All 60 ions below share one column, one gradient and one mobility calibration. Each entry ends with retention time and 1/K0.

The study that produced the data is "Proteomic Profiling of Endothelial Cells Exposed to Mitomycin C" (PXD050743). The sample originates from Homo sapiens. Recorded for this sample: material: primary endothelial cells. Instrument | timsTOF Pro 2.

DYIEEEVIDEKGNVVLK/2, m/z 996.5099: 38.8 min, 1/K0 1.201
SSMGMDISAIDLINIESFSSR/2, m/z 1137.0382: 61.2 min, 1/K0 1.267
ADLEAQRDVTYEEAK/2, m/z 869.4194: 14.3 min, 1/K0 1.110
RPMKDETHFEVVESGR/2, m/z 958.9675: 13.3 min, 1/K0 1.135
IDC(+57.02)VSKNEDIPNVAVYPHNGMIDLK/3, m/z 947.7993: 40.6 min, 1/K0 1.090
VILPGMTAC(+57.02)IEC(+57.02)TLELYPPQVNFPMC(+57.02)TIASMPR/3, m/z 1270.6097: 62.8 min, 1/K0 1.227
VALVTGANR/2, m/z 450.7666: 13.6 min, 1/K0 0.802
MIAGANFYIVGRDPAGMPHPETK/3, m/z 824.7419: 38.8 min, 1/K0 1.001
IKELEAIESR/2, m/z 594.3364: 17.6 min, 1/K0 0.937
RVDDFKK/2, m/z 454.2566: 6.0 min, 1/K0 0.844
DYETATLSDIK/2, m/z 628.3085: 26.1 min, 1/K0 0.975
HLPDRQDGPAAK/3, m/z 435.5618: 6.7 min, 1/K0 0.759
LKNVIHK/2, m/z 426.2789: 6.6 min, 1/K0 0.781
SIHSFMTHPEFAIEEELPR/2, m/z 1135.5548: 45.7 min, 1/K0 1.294
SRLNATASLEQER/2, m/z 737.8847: 13.2 min, 1/K0 0.995
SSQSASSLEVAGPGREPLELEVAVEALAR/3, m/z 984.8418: 58.7 min, 1/K0 1.210
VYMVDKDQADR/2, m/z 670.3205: 10.5 min, 1/K0 0.977
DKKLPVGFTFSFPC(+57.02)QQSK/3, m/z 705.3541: 44.7 min, 1/K0 0.906
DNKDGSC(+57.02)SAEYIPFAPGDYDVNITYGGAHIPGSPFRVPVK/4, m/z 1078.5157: 54.6 min, 1/K0 1.150
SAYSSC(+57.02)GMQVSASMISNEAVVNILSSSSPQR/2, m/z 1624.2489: 56.8 min, 1/K0 1.487
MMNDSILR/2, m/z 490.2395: 22.4 min, 1/K0 0.846
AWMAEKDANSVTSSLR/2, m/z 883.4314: 26.5 min, 1/K0 1.113
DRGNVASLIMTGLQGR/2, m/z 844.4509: 48.5 min, 1/K0 1.108
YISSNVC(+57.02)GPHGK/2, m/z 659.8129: 9.0 min, 1/K0 0.951
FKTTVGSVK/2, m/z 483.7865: 10.4 min, 1/K0 0.843
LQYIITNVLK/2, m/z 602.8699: 46.1 min, 1/K0 0.969
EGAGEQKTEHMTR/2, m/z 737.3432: 5.6 min, 1/K0 0.988
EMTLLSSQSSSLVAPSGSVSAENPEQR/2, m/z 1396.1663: 41.1 min, 1/K0 1.347
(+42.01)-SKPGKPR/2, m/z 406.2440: 5.7 min, 1/K0 0.796
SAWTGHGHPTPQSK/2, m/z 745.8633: 7.2 min, 1/K0 1.040
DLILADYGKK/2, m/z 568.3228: 25.5 min, 1/K0 0.931
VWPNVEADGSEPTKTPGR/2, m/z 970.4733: 22.3 min, 1/K0 1.199
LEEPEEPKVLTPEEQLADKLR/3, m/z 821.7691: 38.0 min, 1/K0 1.018
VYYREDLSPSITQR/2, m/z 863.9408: 22.3 min, 1/K0 1.121
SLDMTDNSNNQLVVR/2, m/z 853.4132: 26.9 min, 1/K0 1.081
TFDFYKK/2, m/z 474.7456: 18.0 min, 1/K0 0.833
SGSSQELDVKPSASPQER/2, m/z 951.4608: 12.7 min, 1/K0 1.177
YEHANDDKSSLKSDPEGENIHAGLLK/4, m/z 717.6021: 17.5 min, 1/K0 1.020
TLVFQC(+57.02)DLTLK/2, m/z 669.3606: 44.1 min, 1/K0 0.973
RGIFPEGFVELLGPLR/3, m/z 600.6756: 61.3 min, 1/K0 0.860
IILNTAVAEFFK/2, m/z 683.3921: 58.2 min, 1/K0 0.982
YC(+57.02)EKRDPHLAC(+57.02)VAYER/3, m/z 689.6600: 12.6 min, 1/K0 0.883
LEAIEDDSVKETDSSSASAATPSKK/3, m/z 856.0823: 14.2 min, 1/K0 1.109
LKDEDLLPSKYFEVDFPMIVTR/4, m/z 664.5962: 59.3 min, 1/K0 0.883
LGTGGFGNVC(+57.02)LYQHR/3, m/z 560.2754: 29.9 min, 1/K0 0.812
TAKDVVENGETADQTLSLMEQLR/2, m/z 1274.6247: 46.8 min, 1/K0 1.323
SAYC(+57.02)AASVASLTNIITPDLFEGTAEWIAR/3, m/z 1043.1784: 63.3 min, 1/K0 1.083
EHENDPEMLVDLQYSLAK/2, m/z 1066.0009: 48.3 min, 1/K0 1.227
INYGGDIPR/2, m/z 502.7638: 18.1 min, 1/K0 0.852
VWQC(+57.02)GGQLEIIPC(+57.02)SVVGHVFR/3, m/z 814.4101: 56.1 min, 1/K0 1.019
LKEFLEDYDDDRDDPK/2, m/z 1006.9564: 22.5 min, 1/K0 1.164
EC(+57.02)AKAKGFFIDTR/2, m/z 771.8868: 41.7 min, 1/K0 1.050
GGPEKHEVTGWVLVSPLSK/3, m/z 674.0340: 39.3 min, 1/K0 0.872
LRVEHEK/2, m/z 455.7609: 5.3 min, 1/K0 0.817
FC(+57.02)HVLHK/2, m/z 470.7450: 7.7 min, 1/K0 0.809
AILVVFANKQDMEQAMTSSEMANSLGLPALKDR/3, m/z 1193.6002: 56.9 min, 1/K0 1.352
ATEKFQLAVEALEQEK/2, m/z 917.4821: 39.8 min, 1/K0 1.154
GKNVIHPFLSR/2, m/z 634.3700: 17.9 min, 1/K0 0.965
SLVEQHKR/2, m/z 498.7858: 5.5 min, 1/K0 0.848
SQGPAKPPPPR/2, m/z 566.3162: 6.6 min, 1/K0 0.905